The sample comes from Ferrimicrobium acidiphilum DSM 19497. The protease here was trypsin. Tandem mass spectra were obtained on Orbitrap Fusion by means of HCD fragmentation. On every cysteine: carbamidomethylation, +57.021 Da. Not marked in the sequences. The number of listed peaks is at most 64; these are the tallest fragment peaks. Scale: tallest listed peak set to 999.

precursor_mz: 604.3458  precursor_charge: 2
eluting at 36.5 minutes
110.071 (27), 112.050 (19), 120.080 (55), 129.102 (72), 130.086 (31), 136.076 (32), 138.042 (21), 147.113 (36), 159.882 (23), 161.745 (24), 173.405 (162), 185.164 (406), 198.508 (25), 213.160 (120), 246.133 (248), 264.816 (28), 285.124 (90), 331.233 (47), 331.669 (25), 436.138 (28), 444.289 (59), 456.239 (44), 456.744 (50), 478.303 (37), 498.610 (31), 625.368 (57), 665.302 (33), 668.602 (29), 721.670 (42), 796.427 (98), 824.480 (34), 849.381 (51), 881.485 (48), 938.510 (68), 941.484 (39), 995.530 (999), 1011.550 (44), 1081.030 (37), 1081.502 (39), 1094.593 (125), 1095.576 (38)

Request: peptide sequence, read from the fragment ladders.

The precursor ion at m/z 604.3458 carries charge 2+, so its neutral mass is 1206.677 Da.

Starting from water plus a proton (19.018), the y series reads from the C-terminus:
y1 147.113: +128.095 = K
y3 331.233: +184.120 = a mass that would fit A + L/I
y4 478.303: +147.070 = F
y5 625.368: +147.065 = F
y7 824.480: +199.112 = a mass that would fit A + Q
y8 881.485: +57.005 = G
y9 938.510: +57.025 = G
y10 995.530: +57.020 = G
y11 1094.593: +99.063 = V
What is left from the last y ion to MH+: 113.09 = L/I

That gives LVGGG[199.112]FF[184.120]K; these steps do not settle the rest. I and L are not distinguished.

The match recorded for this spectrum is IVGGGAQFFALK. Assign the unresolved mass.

AQ accounts for the 199.112 gap (calc. 199.096).
AL accounts for the 184.120 gap (calc. 184.121).
The peptide's calculated mass is 1206.676 Da.

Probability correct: 99%
Assigned peaks:
120.080  imm. F
129.102  y1-H2O+
130.086  y1-NH3+
147.113  y1+
185.164  a2+
213.160  b2+
331.233  y3+
478.303  y4+
625.368  y5+
824.480  y7+
881.485  y8+
938.510  y9+
995.530  y10+
1094.593  y11+